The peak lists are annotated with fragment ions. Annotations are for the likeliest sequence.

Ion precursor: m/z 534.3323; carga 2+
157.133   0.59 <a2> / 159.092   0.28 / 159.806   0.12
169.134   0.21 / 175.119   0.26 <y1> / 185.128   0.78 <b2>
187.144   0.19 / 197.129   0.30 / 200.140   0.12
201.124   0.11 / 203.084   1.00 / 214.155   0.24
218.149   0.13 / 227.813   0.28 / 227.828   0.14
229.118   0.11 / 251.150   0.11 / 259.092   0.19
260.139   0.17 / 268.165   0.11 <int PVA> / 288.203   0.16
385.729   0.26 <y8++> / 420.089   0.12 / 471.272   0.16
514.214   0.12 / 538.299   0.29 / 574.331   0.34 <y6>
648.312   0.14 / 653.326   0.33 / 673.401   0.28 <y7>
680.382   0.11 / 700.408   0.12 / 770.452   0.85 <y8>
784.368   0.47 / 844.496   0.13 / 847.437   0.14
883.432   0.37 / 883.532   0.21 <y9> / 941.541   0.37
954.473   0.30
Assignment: AILPVAGLGTR
Posterior probability: 99%
Chemical formula: C48H86N14O13
Bonds covered: 5 of 10
Order not shown by the fragments: A1-I2, A6-T10

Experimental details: Proteins were digested with trypsin. Measurements were performed with Orbitrap Exploris 240 as the instrument.